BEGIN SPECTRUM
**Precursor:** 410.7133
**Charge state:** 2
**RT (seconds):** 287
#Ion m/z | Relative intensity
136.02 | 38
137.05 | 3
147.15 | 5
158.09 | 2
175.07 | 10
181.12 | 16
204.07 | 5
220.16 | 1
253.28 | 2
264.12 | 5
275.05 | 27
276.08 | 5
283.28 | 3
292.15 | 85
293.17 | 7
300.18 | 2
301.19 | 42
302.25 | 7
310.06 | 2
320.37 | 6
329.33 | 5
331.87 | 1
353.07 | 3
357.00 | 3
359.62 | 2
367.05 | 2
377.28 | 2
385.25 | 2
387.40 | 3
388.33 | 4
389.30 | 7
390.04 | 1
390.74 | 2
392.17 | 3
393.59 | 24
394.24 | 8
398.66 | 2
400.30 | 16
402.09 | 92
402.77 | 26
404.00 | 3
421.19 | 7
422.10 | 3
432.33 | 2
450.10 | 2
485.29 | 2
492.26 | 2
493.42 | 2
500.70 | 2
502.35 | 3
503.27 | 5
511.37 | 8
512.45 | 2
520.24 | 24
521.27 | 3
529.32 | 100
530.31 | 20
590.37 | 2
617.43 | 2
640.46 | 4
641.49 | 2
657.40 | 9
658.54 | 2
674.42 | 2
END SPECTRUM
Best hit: YQEVPGK
Confidence: 99%
Molecular formula: C37H57N9O12; Monoisotopic mass: 819.4127 Da; Intensity explained: 67%; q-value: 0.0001; Protein match: Uncharacterized protein (Tb07.13M20.300, Q57YB5); Protein positions: 277-283; Precursor neutral mass: 819.412 Da; Stretches of unproven order: none
Marked peaks: 147.15 -> y1, 204.07 -> y2, 264.12 -> a2, 275.05 -> b2-17, 283.28 -> y3-18, 292.15 -> b2, 301.19 -> y3, 400.30 -> y4, 402.09 -> parent-18^2+, 421.19 -> b3, 492.26 -> a4, 503.27 -> b4-17, 511.37 -> y5-18, 512.45 -> y5-18 13C, 520.24 -> b4, 521.27 -> b4 13C, 529.32 -> y5, 530.31 -> y5 13C, 657.40 -> y6, 658.54 -> y6 13C

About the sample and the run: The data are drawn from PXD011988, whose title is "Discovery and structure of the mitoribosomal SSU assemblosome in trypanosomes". Source species: Trypanosoma brucei brucei TREU927. Reduction (TCEP), alkylation (iodoacetamide), Lys-C and trypsin digestion, Sep-Pak tC18 cleanup; LC-MS/MS on LTQ Orbitrap Elite, 120,000 resolution MS1, ion trap fragmentation. Sample conditions: strain: TREU927; material: affinity-purified mitoribosomal small subunit assembly intermediate. Cleavage enzyme: trypsin. Spectra from LTQ Orbitrap Elite. Low-resolution MS/MS; allow 0.5 m/z on fragment masses.